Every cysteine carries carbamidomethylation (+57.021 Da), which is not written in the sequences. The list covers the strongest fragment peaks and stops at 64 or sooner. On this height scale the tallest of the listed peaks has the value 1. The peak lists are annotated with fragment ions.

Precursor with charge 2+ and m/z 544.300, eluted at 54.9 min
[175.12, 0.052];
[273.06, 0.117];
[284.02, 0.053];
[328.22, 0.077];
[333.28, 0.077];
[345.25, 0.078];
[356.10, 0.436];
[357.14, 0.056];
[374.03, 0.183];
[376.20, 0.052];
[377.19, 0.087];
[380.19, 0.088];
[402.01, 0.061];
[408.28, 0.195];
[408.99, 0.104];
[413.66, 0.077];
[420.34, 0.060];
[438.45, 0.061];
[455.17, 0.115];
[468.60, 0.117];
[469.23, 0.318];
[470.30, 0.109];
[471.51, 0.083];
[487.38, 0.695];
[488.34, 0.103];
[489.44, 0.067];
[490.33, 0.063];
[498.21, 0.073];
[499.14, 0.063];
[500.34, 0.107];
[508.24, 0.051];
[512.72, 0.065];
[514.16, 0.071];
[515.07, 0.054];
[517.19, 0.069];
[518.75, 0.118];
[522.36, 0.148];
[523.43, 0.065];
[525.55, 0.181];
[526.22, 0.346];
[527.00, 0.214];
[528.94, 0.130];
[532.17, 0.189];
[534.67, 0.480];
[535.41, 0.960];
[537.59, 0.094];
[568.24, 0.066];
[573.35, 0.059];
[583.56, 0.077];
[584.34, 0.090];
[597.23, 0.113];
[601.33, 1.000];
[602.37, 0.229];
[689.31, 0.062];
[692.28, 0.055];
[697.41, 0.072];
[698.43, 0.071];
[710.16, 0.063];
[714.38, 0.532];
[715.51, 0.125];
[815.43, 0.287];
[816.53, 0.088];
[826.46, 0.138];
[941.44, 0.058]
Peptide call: none found
Measured neutral mass: 1086.585 Da

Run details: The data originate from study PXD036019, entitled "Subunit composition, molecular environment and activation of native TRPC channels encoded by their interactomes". The study's record names Mus musculus and Rattus norvegicus. The sample: material: brain plasma membrane-enriched fraction; genotype: wild type; extract: solubilised in ComplexioLyte CL-91. Cleaved with trypsin. Fragmentation type: CID. Fragment m/z values are accurate only to about 0.5.